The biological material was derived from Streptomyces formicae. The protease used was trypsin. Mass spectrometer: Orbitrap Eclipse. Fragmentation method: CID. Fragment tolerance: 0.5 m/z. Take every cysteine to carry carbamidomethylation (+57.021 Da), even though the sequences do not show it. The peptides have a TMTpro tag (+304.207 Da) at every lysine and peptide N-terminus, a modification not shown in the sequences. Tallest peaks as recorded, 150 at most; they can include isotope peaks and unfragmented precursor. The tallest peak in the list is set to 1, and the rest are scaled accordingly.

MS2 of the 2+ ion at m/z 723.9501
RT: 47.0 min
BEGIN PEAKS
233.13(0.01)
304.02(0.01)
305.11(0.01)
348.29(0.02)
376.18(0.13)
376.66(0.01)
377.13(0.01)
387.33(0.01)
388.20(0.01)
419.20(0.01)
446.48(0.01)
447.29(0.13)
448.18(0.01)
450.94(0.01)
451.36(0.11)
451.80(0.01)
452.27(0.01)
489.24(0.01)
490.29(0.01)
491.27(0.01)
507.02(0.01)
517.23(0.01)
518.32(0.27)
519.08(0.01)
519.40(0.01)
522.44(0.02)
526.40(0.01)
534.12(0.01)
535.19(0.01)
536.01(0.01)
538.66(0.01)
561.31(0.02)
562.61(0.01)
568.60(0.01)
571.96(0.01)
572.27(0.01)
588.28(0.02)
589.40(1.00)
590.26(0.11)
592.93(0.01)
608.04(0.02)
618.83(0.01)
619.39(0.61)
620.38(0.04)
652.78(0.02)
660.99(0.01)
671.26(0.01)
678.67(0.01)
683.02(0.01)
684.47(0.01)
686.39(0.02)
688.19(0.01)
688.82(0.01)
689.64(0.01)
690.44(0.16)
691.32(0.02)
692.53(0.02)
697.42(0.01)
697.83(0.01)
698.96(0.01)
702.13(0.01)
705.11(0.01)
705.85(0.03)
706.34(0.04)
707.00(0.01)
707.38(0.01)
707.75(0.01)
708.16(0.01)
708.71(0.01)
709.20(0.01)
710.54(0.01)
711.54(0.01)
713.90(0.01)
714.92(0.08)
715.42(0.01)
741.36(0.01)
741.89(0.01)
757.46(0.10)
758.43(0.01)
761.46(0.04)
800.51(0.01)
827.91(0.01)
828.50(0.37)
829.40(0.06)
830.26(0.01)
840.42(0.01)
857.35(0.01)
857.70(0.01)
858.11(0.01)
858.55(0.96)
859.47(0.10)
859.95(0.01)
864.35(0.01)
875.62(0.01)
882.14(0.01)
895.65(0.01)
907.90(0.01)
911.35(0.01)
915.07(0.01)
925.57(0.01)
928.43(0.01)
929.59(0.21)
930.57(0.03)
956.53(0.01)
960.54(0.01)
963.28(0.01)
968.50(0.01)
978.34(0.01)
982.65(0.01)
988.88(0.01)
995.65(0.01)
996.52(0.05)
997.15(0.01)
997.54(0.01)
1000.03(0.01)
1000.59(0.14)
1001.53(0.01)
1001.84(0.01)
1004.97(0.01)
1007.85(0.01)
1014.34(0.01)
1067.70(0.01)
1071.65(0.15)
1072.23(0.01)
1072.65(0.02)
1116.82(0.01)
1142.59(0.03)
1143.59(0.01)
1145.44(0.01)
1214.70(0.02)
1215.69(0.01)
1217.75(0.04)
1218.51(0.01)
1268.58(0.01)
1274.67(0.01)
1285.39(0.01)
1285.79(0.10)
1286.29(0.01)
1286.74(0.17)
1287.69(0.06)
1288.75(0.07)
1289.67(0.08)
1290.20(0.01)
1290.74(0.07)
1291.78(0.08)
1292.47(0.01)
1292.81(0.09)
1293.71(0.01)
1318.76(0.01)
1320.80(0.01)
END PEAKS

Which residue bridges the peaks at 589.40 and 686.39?
The gap is 96.99, which matches proline (P), residue mass 97.05.

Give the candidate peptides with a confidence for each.
AAAAPAAPAK [very strong]

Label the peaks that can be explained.
589.40: b4, 858.55: y6, 619.39: y3, 828.50: b7, 518.32: b3, 929.59: y7, 690.44: y4, 1071.65: y9, 1000.59: y8, 376.18: b1, 447.29: b2, 590.26: b4 iso1, 451.36: y1, 757.46: b6, 859.47: y6 iso1, 714.92: precursor-H2O^2+, 829.40: b7 iso1, 996.52: b9, 620.38: y3 iso1, 761.46: y5, 930.57: y7 iso1, 686.39: b5, 348.29: a1, 691.32: y4 iso1, 1001.53: y8 iso1, 448.18: b2 iso1, 758.43: b6 iso1

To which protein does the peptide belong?
Dihydrolipoamide acetyltransferase component of pyruvate dehydrogenase complex (KY5_2166, A0A291Q6W9), residues 249 to 258 (not unique: other genes encoding it, 1).